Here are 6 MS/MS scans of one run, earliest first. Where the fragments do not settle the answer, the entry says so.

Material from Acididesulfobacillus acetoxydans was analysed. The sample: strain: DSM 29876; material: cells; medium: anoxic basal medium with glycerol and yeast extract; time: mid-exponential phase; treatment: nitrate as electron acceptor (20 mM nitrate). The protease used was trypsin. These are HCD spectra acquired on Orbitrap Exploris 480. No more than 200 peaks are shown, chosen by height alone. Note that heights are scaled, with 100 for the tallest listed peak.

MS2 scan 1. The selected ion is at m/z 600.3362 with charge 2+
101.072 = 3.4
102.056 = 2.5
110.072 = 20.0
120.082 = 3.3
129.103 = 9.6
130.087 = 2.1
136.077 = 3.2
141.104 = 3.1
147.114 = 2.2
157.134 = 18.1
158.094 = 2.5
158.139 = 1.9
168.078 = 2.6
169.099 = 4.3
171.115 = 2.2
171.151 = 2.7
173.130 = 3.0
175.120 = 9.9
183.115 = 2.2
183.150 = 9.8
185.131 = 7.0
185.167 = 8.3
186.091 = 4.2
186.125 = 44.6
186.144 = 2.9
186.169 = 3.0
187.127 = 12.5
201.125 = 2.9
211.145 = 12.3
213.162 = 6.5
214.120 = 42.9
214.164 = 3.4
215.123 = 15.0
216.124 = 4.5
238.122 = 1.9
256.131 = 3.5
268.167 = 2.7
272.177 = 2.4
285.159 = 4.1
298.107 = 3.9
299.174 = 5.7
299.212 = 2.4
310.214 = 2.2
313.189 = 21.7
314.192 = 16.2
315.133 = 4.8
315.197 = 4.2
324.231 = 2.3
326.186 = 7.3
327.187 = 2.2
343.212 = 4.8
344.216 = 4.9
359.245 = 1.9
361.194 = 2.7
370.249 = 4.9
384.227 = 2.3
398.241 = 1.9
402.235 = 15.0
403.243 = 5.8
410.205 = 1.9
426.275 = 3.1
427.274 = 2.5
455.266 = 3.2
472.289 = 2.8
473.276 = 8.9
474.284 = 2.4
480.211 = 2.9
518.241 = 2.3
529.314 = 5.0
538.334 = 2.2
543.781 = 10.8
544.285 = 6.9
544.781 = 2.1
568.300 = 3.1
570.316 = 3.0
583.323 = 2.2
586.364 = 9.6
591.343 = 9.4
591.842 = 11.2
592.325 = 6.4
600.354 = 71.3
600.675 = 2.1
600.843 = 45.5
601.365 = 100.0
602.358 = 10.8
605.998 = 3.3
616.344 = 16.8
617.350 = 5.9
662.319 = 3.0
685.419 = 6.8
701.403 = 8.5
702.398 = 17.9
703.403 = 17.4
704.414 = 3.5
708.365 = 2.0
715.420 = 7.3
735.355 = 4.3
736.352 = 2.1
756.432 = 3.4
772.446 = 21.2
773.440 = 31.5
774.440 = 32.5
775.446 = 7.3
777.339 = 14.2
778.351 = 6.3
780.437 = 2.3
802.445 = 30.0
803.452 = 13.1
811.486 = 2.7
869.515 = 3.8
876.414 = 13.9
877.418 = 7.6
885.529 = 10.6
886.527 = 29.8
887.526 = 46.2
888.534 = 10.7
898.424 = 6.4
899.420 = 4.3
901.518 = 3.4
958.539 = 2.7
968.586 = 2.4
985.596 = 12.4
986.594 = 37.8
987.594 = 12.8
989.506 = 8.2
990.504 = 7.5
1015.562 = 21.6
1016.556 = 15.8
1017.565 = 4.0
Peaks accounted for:
- a1+, 101.072
- immonium E, 102.056
- y1-H2O+, 129.103
- y1-NH3+, 130.087
- y1+, 147.114
- a2+, 158.094
- b2-H2O+, 168.078
- y2-NH3+, 201.125
- b3-NH3+, 298.107
- b3+, 315.133
- y7++, 343.212
- y4-H2O+, 384.227
- y4+, 402.235
- b4-H2O+, 410.205
- y5-H2O+, 455.266
- y5+, 473.276
- y5+ isotope, 474.284
- y6+, 586.364
- y7+, 685.419
- y8+, 772.446
- b8-H2O+, 780.437
- y9+, 885.529
Proposed peptide: QGELSVLAPSAK
P(correct): 0.90
Other contenders: none
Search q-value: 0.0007
Species: Acididesulfobacillus acetoxydans
Observed mass: 1198.658 Da

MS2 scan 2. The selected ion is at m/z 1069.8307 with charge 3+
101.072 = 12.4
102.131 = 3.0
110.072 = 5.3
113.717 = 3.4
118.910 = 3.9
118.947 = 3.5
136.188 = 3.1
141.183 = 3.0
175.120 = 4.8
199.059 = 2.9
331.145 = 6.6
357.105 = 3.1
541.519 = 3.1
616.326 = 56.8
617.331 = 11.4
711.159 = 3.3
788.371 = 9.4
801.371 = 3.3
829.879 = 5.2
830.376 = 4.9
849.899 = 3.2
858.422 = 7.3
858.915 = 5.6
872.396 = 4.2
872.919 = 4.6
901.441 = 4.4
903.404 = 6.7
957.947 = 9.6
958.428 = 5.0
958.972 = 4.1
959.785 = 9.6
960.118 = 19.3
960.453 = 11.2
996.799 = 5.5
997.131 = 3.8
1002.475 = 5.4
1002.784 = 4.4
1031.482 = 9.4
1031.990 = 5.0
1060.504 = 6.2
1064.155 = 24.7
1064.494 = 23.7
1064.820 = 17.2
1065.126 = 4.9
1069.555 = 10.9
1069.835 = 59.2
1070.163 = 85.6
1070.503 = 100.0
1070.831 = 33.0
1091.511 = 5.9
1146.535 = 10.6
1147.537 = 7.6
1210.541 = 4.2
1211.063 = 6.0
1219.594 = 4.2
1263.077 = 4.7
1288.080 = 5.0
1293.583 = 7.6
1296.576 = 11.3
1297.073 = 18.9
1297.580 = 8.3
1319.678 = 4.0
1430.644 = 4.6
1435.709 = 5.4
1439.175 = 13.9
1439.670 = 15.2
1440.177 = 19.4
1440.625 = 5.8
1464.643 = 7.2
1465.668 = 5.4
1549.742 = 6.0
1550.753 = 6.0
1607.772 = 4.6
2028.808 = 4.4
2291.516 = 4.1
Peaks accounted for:
- immonium Q, 101.072
- immonium H, 110.072
- y1+, 175.120
- b3+, 331.145
- y6+, 616.326
- y6+ isotope, 617.331
- y8+, 788.371
- y16++, 801.371
- y17++, 829.879
- y17++ isotope, 830.376
- b15++, 872.396
- y9+, 903.404
- b17++, 957.947
- y27+++, 959.785
- y27+++ isotope, 960.118
- y27+++ 2nd isotope, 960.453
- y10+, 1002.475
- b18++, 1031.482
- b18++ isotope, 1031.990
- p-NH3+++, 1064.155
- p-NH3+++ isotope, 1064.494
- p-NH3+++ 2nd isotope, 1064.820
- p+++, 1069.835
- p+++ isotope, 1070.163
- p+++ 2nd isotope, 1070.503
- p+++ 3rd isotope, 1070.831
- b9+, 1091.511
- y12+, 1146.535
- y12+ isotope, 1147.537
- b22++, 1210.541
- b24-NH3++, 1288.080
- y13+, 1293.583
- b24++, 1296.576
- b24++ isotope, 1297.073
- b24++ 2nd isotope, 1297.580
- y27-NH3++, 1430.644
- y27++, 1439.175
- y27++ isotope, 1439.670
- y27++ 2nd isotope, 1440.177
- y15+, 1464.643
- b13+, 1549.742
- b13+ isotope, 1550.753
Proposed peptide: MAQPWASRYPFVDGHGNFGSVDGDPAAAMR
P(correct): 0.90
Other contenders: none
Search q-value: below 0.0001
Species: Acididesulfobacillus acetoxydans
Observed mass: 3206.470 Da

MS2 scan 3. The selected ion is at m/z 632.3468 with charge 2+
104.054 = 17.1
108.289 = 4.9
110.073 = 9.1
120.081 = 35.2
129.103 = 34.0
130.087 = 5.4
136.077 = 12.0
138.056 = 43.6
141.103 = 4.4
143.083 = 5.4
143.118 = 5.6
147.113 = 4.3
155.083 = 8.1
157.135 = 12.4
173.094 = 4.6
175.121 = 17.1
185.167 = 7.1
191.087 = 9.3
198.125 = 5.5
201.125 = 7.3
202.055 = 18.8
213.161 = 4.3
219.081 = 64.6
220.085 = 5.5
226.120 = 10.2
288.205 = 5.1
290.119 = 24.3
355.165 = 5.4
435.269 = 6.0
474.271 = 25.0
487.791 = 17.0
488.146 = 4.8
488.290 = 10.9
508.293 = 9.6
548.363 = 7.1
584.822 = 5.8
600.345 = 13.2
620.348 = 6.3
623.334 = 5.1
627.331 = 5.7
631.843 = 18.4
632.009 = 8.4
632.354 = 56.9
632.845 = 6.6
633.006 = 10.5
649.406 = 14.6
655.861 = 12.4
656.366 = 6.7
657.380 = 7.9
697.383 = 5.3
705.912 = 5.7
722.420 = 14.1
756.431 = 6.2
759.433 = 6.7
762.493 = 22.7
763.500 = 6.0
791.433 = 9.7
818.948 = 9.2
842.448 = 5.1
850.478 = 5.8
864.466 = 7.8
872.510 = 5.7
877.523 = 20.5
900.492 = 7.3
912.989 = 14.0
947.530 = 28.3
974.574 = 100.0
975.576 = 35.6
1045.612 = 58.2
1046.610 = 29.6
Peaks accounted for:
- immonium M, 104.054
- immonium F, 120.081
- b2-CH4SO+, 155.083
- y1+, 175.121
- a2+, 191.087
- b2+, 219.081
- b2+ isotope, 220.085
- b3-CH4SO+, 226.120
- y2+, 288.205
- b3+, 290.119
- y8++, 487.791
- y8++ isotope, 488.290
- y4+, 548.363
- p-CH4SO++, 600.345
- y5+, 649.406
- y6+, 762.493
- y6+ isotope, 763.500
- y7+, 877.523
- y8+, 974.574
- y8+ isotope, 975.576
- y9+, 1045.612
- y9+ isotope, 1046.610
Proposed peptide: AM[Oxidation]APDLTLFIR
P(correct): 0.99
Other contenders: none
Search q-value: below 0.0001
Species: Acididesulfobacillus acetoxydans
Observed mass: 1262.679 Da

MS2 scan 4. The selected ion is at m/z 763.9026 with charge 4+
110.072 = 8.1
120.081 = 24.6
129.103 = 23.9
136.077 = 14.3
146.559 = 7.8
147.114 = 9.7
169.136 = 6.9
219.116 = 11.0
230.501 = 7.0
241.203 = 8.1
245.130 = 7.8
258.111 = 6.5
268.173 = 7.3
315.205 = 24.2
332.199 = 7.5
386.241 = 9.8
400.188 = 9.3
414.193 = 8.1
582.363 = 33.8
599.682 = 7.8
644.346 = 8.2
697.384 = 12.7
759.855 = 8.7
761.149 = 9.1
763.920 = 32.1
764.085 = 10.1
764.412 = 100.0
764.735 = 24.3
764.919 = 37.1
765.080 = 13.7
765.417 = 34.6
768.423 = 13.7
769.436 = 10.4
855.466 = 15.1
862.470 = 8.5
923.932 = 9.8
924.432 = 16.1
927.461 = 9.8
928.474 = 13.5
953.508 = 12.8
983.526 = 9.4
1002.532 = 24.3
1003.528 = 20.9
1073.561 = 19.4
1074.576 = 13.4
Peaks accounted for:
- immonium F, 120.081
- y1-H2O+, 129.103
- y1+, 147.114
- internal AF, 219.116
- internal PF, 245.130
- internal QE, 258.111
- y3+, 315.205
- y4+, 386.241
- b4+, 400.188
- y6+, 582.363
- y7+, 697.384
- y8+, 768.423
- y9+, 855.466
- b10+, 953.508
- y10+, 1002.532
- y10+ isotope, 1003.528
- y11+, 1073.561
Proposed peptide: AAQEVGVQGLDPFLEGPTAVAFSADPVAPAK
P(correct): 0.90
Other contenders: none
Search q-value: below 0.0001
Species: Acididesulfobacillus acetoxydans
Observed mass: 3051.581 Da

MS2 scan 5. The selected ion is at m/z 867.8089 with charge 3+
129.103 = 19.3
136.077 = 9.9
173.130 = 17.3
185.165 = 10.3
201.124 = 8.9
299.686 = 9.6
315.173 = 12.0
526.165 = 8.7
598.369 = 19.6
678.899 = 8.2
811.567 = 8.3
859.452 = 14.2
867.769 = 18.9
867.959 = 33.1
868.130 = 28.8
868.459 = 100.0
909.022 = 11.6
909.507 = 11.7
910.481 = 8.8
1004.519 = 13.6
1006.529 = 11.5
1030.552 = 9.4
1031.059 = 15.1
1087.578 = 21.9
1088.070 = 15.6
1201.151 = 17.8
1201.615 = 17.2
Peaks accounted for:
- immonium Y, 136.077
- a2+, 173.130
- b2+, 201.124
- y5++, 299.686
- b3+, 315.173
- y5+, 598.369
- y8+, 1004.519
- y18++, 1087.578
- y18++ isotope, 1088.070
- y20++, 1201.151
Proposed peptide: SLNLDELPRFLDLAENYPLNVR
P(correct): 0.60
Other contenders: none
Observed mass: 2600.405 Da

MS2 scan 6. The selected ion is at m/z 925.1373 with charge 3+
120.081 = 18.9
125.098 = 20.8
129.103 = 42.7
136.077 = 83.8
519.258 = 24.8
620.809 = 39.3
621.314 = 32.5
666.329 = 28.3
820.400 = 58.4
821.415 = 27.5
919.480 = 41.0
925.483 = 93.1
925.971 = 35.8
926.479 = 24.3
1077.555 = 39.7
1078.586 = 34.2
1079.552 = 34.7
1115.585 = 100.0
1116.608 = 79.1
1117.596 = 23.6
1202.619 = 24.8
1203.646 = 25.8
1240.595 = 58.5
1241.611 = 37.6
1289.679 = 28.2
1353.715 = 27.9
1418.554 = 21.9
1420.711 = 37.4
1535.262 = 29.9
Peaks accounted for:
- immonium F, 120.081
- y1-H2O+, 129.103
- immonium Y, 136.077
- y4+, 519.258
- b11++, 620.809
- b11++ isotope, 621.314
- b6+, 666.329
- y7+, 820.400
- y8+, 919.480
- b10+, 1077.555
- y10+, 1115.585
- y11+, 1202.619
- b11+, 1240.595
- y12+, 1289.679
- b12+, 1353.715
- y13+, 1420.711
Proposed peptide: GKGFFEPTVNYIMSSPVVAMVWEGK
P(correct): 0.90
Other contenders: none
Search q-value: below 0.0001
Species: Acididesulfobacillus acetoxydans
Observed mass: 2772.390 Da